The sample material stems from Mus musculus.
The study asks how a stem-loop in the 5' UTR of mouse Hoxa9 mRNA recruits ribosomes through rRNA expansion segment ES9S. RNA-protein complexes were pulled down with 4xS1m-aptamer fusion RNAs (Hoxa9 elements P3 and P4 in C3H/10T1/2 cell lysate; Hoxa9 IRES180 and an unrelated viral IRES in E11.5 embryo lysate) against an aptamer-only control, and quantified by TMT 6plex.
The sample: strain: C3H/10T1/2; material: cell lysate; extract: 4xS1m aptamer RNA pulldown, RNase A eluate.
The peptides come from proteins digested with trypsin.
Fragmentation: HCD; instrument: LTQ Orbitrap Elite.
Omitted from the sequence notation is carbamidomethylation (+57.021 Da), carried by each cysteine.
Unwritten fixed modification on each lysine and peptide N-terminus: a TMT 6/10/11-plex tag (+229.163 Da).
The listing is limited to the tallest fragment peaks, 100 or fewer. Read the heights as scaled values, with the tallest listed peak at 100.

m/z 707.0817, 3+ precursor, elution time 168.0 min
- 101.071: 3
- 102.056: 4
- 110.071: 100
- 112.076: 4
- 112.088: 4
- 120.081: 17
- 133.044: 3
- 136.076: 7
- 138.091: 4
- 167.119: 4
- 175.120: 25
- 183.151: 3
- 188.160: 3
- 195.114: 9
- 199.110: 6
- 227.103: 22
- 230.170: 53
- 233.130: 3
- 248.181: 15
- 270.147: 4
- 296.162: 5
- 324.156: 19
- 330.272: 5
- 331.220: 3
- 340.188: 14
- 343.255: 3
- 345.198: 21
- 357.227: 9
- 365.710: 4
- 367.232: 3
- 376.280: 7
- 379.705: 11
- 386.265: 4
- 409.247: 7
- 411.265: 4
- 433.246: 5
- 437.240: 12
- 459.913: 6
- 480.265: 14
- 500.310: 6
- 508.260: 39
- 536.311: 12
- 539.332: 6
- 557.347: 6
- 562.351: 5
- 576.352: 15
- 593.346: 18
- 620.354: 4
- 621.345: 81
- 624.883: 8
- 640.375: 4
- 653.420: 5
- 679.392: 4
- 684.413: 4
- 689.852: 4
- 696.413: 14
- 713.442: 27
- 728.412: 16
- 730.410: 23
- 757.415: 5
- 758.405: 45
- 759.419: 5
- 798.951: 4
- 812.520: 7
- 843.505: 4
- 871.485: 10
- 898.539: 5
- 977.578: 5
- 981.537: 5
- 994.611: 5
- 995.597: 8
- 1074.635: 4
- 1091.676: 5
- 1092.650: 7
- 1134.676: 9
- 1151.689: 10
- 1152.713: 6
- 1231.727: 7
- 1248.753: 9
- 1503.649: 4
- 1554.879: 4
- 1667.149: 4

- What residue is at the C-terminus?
  Residue: arginine (R).

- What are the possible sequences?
  1. DYLHLPPEIVPATLRR (prob. 0.99)

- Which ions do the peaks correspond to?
  175.120 [y1], 331.220 [y2], 713.442 [y6], 357.227 [y6++], 812.520 [y7], 1151.689 [y10], 576.352 [y10++], 1248.753 [y11], 624.883 [y11++], 345.198 [b1], 508.260 [b2], 621.345 [b3], 758.405 [b4], 379.705 [b4++], 871.485 [b5], 696.413 [y6-NH3], 1134.676 [y10-NH3], 1231.727 [y11-NH3], 480.265 [a2], 593.346 [a3], 730.410 [a4], 167.119 [PP-CO internal], 195.114 [PP internal], 199.110 [PE-CO internal], 227.103 [PE internal], 270.147 [PAT internal], 324.156 [PPE internal], 340.188 [PEI internal], 437.240 [LPPE internal], 536.311 [PPEIV internal], 539.332 [PATLR internal], 102.056 [imm E], 110.071 [imm H], 112.088 [imm R-NH3], 136.076 [imm Y], 230.170 [tag ion]

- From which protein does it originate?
  Small ribosomal subunit protein eS10 (Rps10, P63325), residues 81 to 96 (other genes whose proteins hold it: 1).

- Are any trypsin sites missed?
  After R15; 1 in total.

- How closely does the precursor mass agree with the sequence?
  m/z calculated: 707.0790. Resulting error: +3.8 ppm.

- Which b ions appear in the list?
  b1, b2, b3, b4 and b5.